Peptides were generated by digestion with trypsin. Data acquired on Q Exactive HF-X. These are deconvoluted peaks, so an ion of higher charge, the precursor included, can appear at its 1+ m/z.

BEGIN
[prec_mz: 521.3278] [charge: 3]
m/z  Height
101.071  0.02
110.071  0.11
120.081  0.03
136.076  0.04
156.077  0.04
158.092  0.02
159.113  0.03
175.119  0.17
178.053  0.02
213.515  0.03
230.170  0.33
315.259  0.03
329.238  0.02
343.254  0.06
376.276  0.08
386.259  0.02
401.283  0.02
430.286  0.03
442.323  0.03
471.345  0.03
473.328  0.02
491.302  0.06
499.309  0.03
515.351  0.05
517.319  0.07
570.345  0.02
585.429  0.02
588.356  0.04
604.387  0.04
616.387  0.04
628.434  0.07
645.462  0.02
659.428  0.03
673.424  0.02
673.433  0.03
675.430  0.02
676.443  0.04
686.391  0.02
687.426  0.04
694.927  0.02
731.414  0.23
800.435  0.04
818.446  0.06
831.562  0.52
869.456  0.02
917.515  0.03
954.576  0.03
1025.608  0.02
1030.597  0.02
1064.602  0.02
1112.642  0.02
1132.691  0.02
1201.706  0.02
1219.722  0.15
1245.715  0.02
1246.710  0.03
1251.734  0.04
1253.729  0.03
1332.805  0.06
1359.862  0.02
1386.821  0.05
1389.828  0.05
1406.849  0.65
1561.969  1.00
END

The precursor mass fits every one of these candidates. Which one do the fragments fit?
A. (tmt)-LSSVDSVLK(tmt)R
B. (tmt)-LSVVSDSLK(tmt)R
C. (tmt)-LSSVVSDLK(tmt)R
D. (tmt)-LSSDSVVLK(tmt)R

The answer is A, (tmt)-LSSVDSVLK(tmt)R. b and y ions matched in the spectrum: 13 for A, 10 for B, 10 for C and 10 for D.

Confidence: 0.99
Peak identities:
y1-NH3: 158.092
y1: 175.119
intact tag: 230.170
a1: 315.259
b1: 343.254
b2: 430.286
b3-H2O: 499.309
y2-NH3: 515.351
b3: 517.319
b4: 616.387
y3-NH3: 628.434
y3: 645.462
b5: 731.414
b6-H2O: 800.435
b6: 818.446
y5: 831.562
b7: 917.515
b8: 1030.597
y8: 1132.691
y9-H2O: 1201.706
y9: 1219.722
precursor: 1561.969